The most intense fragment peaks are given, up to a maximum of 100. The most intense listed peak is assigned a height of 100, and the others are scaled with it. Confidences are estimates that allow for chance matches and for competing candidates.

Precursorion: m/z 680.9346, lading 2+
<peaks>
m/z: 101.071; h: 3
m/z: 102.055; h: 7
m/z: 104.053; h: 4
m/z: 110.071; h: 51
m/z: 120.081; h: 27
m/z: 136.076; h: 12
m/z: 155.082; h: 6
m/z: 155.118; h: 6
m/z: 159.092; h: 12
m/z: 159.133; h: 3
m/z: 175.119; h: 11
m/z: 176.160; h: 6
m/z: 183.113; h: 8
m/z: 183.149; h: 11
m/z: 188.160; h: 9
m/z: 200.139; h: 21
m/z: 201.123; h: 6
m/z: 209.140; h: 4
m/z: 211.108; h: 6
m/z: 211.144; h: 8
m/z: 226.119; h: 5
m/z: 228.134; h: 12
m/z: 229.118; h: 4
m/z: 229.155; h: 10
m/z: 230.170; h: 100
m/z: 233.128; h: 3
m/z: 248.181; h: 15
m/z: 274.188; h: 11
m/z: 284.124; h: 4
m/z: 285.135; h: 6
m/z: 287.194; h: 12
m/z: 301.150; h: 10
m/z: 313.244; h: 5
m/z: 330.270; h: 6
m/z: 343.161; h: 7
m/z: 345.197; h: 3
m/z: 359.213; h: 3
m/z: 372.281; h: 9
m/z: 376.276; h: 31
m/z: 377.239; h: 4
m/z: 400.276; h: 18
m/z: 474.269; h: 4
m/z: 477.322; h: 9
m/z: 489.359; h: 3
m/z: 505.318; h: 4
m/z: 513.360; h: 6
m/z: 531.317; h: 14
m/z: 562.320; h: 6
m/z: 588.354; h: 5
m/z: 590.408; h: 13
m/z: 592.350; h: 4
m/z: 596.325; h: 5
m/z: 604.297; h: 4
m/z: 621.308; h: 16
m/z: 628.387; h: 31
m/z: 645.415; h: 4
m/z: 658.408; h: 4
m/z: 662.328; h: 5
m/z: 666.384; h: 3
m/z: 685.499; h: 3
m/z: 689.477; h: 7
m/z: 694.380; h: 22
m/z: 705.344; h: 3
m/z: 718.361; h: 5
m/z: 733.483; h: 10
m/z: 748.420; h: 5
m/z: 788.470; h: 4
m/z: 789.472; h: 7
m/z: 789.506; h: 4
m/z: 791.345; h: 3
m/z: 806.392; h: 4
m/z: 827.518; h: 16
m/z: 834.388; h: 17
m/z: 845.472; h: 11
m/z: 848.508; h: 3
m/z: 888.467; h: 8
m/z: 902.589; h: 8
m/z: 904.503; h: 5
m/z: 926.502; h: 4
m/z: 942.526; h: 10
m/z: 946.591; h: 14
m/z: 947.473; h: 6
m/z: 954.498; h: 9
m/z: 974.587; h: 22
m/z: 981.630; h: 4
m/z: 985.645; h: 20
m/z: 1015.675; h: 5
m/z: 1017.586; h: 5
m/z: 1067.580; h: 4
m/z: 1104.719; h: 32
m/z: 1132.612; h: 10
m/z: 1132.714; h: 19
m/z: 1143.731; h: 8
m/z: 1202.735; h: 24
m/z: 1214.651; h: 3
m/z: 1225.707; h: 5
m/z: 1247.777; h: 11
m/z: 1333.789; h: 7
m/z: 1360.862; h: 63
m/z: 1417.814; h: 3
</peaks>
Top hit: [+229.1629]-GLLDK[+229.1629]FPL [75%]
Assigned peaks: 120.081 immonium F, 211.144 y_2-H2O, 229.155 y_2, 230.170 intact tag, 287.194 b_1, 372.281 a_2, 400.276 b_2, 513.360 b_3, 628.387 b_4, 733.483 y_4, 848.508 y_5, 985.645 b_5, 1104.719 a_6, 1132.714 b_6, 1360.862 precursor

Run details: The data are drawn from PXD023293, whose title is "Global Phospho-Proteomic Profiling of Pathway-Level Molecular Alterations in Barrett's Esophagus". Species of origin: Homo sapiens. Conditions of this sample: material: esophageal biopsy; multiplexed: Barrett's esophagus, paired adjacent normal and non-Barrett's control biopsies. Proteins were digested with trypsin. Mass spectrometer: Q Exactive HF-X. Fragment m/z values are singly charged equivalents where a charge could be assigned, and as recorded otherwise.